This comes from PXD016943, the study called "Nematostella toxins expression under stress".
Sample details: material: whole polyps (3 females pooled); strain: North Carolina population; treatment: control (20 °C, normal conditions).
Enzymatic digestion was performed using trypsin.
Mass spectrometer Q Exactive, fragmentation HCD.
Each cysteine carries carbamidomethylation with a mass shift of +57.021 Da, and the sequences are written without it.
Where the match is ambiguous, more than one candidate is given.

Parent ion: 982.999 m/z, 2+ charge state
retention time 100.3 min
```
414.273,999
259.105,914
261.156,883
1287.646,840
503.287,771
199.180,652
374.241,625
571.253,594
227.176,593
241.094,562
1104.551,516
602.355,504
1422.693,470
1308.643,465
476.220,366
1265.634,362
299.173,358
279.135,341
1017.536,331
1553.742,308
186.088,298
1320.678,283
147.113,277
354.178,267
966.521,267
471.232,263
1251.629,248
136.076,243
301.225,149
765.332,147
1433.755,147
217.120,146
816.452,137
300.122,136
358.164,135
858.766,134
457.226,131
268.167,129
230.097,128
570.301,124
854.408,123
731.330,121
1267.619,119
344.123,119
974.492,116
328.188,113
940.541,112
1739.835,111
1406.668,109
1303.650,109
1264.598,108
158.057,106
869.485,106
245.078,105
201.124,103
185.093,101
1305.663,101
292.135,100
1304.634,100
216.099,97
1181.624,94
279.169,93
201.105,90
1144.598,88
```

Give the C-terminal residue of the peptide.
K, that is, lysine.

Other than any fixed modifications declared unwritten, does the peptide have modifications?
No modifications to list.

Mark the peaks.
y1+ +K 147.113; y2+ +N 261.156; y3+ +I 374.241; y4+ +E 503.287; y5+ +V 602.355; y7+ +DV 816.452; y9+ +SN 1017.536; y10+ +S 1104.551; y11+ +F 1251.629; y12+ +G 1308.643; y13+ +N 1422.693; y14+ +M 1553.742; b2+ +IL 227.176; a2+ 199.180; precursor-NH3++ 974.492; internal-LGQ 299.173; internal-VVE 328.188

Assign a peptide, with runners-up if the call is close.
ILGQMNGFSSNDVVEINK
Conf.: 99%
Alternatives: nothing close

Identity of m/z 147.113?
At m/z 147.113 the ion is y1+, which denotes the last residue (K), charge 1+.

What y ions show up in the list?
y1, y2, y3, y4, y5, y7, y9, y10, y11, y12, y13 and y14.